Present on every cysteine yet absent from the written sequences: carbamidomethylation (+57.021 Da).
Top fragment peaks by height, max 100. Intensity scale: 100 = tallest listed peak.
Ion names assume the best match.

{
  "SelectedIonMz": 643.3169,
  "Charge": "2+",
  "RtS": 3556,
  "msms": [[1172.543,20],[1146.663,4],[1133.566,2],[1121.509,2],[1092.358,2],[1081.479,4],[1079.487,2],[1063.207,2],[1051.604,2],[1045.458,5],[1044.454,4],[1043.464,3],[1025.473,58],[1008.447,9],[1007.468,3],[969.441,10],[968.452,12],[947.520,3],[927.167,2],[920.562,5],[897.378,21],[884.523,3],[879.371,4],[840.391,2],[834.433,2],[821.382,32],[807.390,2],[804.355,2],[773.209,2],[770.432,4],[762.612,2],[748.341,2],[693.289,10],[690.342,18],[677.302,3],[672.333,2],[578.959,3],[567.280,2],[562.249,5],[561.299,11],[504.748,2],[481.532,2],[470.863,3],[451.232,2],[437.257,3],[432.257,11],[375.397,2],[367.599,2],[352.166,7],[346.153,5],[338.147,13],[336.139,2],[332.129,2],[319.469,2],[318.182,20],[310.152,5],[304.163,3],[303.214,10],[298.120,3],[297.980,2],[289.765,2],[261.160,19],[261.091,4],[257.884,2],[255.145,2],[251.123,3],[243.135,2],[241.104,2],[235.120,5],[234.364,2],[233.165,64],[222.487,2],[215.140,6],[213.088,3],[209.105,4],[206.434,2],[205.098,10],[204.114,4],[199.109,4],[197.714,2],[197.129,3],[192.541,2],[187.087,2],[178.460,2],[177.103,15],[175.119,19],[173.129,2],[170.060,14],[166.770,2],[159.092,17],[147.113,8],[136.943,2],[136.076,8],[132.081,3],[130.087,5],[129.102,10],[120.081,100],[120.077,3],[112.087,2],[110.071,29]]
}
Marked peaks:
y1 147.113
y2 303.214
y3 432.257
y4 561.299
y5 690.342
y6 821.382
y7 968.452
y8 1025.473
y9 1172.543
b2 261.160
b3 318.182
y1-H2O 129.102
y1-NH3 130.087
y5-H2O 672.333
y6-NH3 804.355
y8-H2O 1007.468
y8-NH3 1008.447
b9-H2O 1121.509
a2 233.165
internal-FG-CO 177.103
internal-FG 205.098
internal-ME 261.091
internal-GFM 336.139
internal-FGF 352.166
imm(R-NH3) 112.087
imm(F) 120.081
Interpretation: IFGFMEEERK
ID confidence: 99%
Precursor error: +1.5 ppm | Explained intensity: 58% | Species: Homo sapiens | Neutral mass: 1284.619 Da | Stretches of unproven order: none

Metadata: Species sampled: Homo sapiens. Sample conditions: clinical group: histologically normal; time: adult; material: liver; extract: basic reversed-phase peptide fractionation; method: basic reversed-phase fractionation, LTQ Orbitrap Elite; fraction: 01. Proteins were digested with trypsin. Acquired with HCD fragmentation.